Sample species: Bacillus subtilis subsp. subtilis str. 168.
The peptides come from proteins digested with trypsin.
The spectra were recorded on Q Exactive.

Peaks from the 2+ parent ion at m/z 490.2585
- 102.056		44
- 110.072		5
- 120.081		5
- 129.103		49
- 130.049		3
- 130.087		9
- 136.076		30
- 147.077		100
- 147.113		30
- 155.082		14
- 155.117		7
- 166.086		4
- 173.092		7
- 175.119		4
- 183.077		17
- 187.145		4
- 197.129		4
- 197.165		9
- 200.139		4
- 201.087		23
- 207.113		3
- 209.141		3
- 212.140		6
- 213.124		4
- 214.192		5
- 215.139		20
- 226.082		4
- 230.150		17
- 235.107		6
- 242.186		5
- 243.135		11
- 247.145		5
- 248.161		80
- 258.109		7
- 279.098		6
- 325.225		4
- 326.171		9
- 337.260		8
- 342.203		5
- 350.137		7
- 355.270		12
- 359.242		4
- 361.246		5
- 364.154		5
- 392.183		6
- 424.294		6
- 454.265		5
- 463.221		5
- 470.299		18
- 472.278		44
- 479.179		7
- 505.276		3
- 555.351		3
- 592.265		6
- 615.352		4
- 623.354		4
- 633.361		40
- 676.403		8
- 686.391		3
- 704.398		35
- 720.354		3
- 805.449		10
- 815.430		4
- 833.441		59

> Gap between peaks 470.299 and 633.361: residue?
The residue matching the gap of 163.062 is tyrosine (Y), residue mass 163.063.

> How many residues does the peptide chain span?
9 residues long.

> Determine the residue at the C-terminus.
G, glycine.

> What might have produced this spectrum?
KLLDYAEAG (prob. 0.99)

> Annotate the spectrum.
ion	m/z
immonium E	102.056
immonium Y	136.076
y2	147.077
a2	214.192
b2	242.186
y3-H2O	258.109
b3-H2O	337.260
internal LLD	342.203
internal DYA	350.137
b3	355.270
internal LDY	392.183
internal LDYA	463.221
b4	470.299
internal DYAE	479.179
b5-H2O	615.352
b5	633.361
a6	676.403
b6-H2O	686.391
b6	704.398
a7	805.449
b7-H2O	815.430
b7	833.441